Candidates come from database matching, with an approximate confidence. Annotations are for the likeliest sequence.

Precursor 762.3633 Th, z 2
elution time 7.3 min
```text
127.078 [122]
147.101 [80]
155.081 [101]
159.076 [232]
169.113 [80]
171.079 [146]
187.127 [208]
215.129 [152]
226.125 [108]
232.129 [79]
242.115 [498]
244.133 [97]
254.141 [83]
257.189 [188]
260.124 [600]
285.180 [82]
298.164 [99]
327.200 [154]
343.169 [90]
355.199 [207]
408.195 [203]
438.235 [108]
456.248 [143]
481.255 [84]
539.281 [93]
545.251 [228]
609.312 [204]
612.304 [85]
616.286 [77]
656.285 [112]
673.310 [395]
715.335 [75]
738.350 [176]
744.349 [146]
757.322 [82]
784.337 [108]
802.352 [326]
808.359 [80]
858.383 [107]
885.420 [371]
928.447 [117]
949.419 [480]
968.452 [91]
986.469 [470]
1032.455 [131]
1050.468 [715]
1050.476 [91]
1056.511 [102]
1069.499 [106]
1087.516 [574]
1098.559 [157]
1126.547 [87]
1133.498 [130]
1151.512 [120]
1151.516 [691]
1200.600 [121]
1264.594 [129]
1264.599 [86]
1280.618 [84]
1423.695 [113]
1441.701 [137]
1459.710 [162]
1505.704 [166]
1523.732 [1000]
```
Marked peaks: {"y3 +NM[+15.9949]K": 408.195, "y4 +H": 545.251, "y5 +A": 616.286, "y6 +G": 673.310, "y7 +E": 802.352, "y8 +F": 949.419, "y9 +T": 1050.468, "y10 +T": 1151.516, "y11 +L": 1264.599, "b2 +TG": 159.076, "b3 +T": 260.124, "y4-64": 481.255, "y6-64": 609.312, "y6-17": 656.285, "y7-64": 738.350, "y7-18": 784.337, "y8-64": 885.420, "y9-64": 986.469, "y9-18": 1032.455, "y10-64": 1087.516, "y10-18": 1133.498, "y11-64": 1200.600, "b3-18": 242.115, "b4-18": 355.199, "b5-18": 456.248, "a3": 232.129}
Proposed peptide: TGTLTTFEGAHNM[+15.9949]K [secure]
Modified residues: oxidation on M13 | Calculated mass: 1522.7086 Da | Share of listed intensity explained: 59% | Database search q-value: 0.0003 | Neutral mass: 1522.712 Da

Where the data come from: The proteins had been digested by trypsin.